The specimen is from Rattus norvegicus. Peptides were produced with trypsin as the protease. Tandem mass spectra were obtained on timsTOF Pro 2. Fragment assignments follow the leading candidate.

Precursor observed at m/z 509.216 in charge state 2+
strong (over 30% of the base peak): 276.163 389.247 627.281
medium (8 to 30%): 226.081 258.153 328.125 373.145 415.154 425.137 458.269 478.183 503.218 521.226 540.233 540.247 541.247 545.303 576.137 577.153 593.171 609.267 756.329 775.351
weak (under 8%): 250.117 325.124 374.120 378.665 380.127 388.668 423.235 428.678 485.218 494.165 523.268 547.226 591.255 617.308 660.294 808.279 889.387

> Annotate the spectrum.
276.163 is y2; 389.247 is y3; 540.247 is y4; 627.281 is y5; 258.153 is y2-H2O; 609.267 is y5-H2O; 756.329 is y6-H2O; 378.665 is y6-H2O^2; 226.081 is b2-H2O; 373.145 is b3-H2O

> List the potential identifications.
{"ENFSC[Trioxidation]LTR": "fairly high"}

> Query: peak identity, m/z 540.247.
Ion: y4. m/z: 540.247. Corresponds to the last 4 residues (CLTR), charge 1+.

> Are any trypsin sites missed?
No missed sites.